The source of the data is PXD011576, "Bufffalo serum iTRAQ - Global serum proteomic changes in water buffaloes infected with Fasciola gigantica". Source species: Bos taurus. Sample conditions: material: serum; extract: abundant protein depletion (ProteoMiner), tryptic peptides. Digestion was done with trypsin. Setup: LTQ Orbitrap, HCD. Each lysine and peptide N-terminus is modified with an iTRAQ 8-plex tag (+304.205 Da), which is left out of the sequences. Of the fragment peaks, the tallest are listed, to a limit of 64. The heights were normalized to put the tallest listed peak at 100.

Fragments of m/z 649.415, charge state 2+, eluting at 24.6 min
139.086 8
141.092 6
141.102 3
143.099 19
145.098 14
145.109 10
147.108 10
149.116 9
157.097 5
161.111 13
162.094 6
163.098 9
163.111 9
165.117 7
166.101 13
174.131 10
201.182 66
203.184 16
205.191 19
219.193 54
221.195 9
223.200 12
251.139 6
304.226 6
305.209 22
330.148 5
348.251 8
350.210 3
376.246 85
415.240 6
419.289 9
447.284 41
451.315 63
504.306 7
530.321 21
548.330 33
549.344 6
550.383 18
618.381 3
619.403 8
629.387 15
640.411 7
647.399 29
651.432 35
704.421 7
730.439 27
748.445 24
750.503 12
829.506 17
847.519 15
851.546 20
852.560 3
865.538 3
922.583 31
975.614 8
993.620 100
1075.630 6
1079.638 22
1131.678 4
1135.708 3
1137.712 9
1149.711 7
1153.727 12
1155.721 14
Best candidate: AATVTVK - 99%
Modifications: only the fixed ones; Chemical formula: C44[13C]14H104N14[15N]2O16; Monoisotopic mass: 1296.8227 Da; Matched intensity: 49%; Bonds covered: 6 of 6; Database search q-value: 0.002; Source protein: Pregnancy zone protein (LOC506828, F1MJK3); Location: 1289-1295; Taxon: Bos taurus; Precursor neutral mass: 1296.815 Da; Order not shown by the fragments: none
Peak labels:
139.086 8 unassigned
141.092 6 unassigned
141.102 3 unassigned
143.099 19 unassigned
145.098 14 unassigned
145.109 10 unassigned
147.108 10 unassigned
149.116 9 unassigned
157.097 5 unassigned
161.111 13 unassigned
162.094 6 unassigned
163.098 9 unassigned
163.111 9 unassigned
165.117 7 unassigned
166.101 13 unassigned
174.131 10 unassigned
201.182 66 unassigned
203.184 16 unassigned
205.191 19 unassigned
219.193 54 unassigned
221.195 9 unassigned
223.200 12 unassigned
251.139 6 unassigned
304.226 6 unassigned
305.209 22 intact tag
330.148 5 unassigned
348.251 8 a1
350.210 3 unassigned
376.246 85 b1
415.240 6 unassigned
419.289 9 a2
447.284 41 b2
451.315 63 y1
504.306 7 unassigned
530.321 21 b3-H2O
548.330 33 b3
549.344 6 unassigned
550.383 18 y2
618.381 3 unassigned
619.403 8 a4
629.387 15 b4-H2O
640.411 7 precursor-H2O^2
647.399 29 b4
651.432 35 y3
704.421 7 unassigned
730.439 27 b5-H2O
748.445 24 b5
750.503 12 y4
829.506 17 b6-H2O
847.519 15 b6
851.546 20 y5
852.560 3 unassigned
865.538 3 unassigned
922.583 31 y6
975.614 8 unassigned
993.620 100 unassigned
1075.630 6 unassigned
1079.638 22 unassigned
1131.678 4 unassigned
1135.708 3 unassigned
1137.712 9 unassigned
1149.711 7 unassigned
1153.727 12 unassigned
1155.721 14 unassigned